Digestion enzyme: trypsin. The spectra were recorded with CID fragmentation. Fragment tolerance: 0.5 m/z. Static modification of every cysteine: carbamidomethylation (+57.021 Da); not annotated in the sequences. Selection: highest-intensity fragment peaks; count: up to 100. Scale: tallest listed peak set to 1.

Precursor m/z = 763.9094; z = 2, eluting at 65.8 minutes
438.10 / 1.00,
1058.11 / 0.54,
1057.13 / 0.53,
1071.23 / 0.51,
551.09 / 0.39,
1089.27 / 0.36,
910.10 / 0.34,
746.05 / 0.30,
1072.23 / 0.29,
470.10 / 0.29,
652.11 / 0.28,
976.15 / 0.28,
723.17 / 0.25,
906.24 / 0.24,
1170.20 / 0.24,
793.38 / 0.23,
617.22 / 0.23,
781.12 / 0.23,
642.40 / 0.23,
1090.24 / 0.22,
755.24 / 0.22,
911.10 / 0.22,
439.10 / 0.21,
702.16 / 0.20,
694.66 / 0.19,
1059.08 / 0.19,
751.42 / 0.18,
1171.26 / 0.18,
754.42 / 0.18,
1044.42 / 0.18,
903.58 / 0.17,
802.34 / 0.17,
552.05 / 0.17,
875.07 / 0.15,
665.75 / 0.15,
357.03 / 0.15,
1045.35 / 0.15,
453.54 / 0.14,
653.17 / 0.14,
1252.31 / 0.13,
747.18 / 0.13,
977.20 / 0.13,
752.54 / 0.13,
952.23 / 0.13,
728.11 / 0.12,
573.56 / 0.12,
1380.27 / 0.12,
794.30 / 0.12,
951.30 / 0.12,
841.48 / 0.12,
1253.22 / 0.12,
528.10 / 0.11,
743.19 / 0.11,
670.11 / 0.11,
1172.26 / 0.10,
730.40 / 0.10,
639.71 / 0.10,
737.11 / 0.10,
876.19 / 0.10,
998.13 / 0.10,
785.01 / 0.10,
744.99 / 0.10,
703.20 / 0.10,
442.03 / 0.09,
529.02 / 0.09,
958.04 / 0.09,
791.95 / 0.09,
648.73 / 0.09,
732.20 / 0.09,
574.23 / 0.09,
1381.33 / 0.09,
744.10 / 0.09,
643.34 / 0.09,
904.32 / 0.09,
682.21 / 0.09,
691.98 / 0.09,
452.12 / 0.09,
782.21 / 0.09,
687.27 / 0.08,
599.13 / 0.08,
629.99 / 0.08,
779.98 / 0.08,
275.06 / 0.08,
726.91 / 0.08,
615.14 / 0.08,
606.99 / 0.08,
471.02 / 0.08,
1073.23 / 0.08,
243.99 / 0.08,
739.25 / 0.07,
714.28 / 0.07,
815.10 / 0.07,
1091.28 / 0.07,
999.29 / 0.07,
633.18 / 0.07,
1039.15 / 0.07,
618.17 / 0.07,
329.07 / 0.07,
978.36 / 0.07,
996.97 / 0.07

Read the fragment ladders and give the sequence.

Converting the precursor at m/z 763.9094 (2+) to neutral mass gives 1525.804 Da.

y series, C-terminal end first, starting from the mass of water plus a proton (19.018):
y2 275.06: +256.04 = perhaps K/Q + K/Q
y3 438.10: +163.04 = Y
y4 551.09: +112.99 = L/I
y5 652.11: +101.02 = T
y6 781.12: +129.01 = E
y7 910.10: +128.98 = E
y8 1057.13: +147.03 = F
y9 1170.20: +113.07 = L/I
Step from the final y ion to the whole peptide (MH+): 356.61 = a stretch of undetermined residues

Beginning at a proton (1.007), read the b ions from the N-terminus:
b? 243.99: +242.98 = a gap consistent with D + K/Q, or E + N, or G + W, or R + S
b? 357.03: +113.04 = L/I
b? 470.10: +113.07 = L/I
b? 617.22: +147.12 = F
b? 746.05: +128.83 = E
b? 875.07: +129.02 = E
b? 976.15: +101.08 = T
b? 1089.27: +113.12 = L/I
b? 1252.31: +163.04 = Y
b? 1380.27: +127.96 = K/Q
How far from the last b ion to MH+ minus water? 128.53 = K/Q

These singly charged ions give only part of the sequence: (242.98 Da)LLFEETLY(K/Q)(K/Q). Read L as L or I.

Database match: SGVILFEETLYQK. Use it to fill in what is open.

SGV accounts for the 242.98 gap (calc. 243.122).
The peptide's calculated mass is 1525.803 Da.

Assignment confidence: almost certain
Fragment annotation: y2 275.06 | y3 438.10 | y4 551.09 | y5 652.11 | y6 781.12 | y7 910.10 | y8 1057.13 | y9 1170.20 | b3 243.99 | b4 357.03 | b5 470.10 | b6 617.22 | b7 746.05 | b8 875.07 | b9 976.15 | b10 1089.27 | b11 1252.31 | b12 1380.27 | y8-18 1039.15 | y10-18^2 633.18 | b5-18 452.12 | b6-18 599.13 | b7-18 728.11 | b10-18 1071.23 | a4 329.07 | a5 442.03 | y3+i 439.10 | b5+i 471.02 | y4+i 552.05 | b6+i 618.17 | y5+i 653.17 | b7+i 747.18 | y6+i 782.21 | b8+i 876.19 | y7+i 911.10 | b9+i 977.20 | b10-18+i 1072.23 | b10+i 1090.24 | y9+i 1171.26 | b11+i 1253.22 | b12+i 1381.33